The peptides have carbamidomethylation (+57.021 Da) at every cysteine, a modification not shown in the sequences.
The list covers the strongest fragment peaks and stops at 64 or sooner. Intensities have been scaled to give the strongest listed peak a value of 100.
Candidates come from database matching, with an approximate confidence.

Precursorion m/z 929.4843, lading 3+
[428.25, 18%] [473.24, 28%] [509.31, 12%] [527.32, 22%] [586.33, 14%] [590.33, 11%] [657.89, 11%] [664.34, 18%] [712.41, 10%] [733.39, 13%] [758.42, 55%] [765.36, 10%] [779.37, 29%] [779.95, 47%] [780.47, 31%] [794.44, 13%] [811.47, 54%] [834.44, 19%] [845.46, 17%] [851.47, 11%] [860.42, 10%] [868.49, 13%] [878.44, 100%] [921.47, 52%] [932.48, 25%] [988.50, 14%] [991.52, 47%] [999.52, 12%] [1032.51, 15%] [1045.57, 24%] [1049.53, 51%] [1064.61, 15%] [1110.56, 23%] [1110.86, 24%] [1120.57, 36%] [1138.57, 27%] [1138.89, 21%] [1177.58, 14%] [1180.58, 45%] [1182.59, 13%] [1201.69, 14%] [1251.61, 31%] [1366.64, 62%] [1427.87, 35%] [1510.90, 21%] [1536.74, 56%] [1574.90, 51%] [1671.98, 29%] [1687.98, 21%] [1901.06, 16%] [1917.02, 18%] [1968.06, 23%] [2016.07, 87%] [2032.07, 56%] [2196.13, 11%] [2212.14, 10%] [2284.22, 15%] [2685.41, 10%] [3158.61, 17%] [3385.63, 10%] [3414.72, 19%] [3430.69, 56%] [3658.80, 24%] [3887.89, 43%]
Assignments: 473.24: y3 +YYK; 586.33: y4 +L; 733.39: y5 +F; 834.44: y6 +T; 921.47: y7 +S; 1049.53: y8 +Q; 1180.58: y9 +M; 1251.61: y10 +A; 1366.64: y11 +D; 1536.74: y13 +GI; 988.50: y18^2; 428.25: b5; 527.32: b6 +V; 712.41: b8 +AN; 811.47: b9 +V; 868.49: b10 +G; 1064.61: b12 +PV; 1032.51: y8-17; 509.31: b6-18; 794.44: b9-17; 851.47: b10-17
Call: ALTAAVANVGPVSVGIDAMQSTFLYYK
Confidence: 0.99
Modified residues: none
Monoisotopic mass: 2785.4361 Da
Cleavages seen: 16 of 26
Protein: Cathepsin K (ctsk, Q568D6)
Residues: 237-263
Species: Danio rerio

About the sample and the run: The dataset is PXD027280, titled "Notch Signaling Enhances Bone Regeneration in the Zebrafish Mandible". The sample was taken from Danio rerio. Experimental condition: material: regenerating mandible tissue. The protease used was trypsin. Instrument = Q Exactive HF. Charge deconvolution was applied to those fragments whose charge was readable.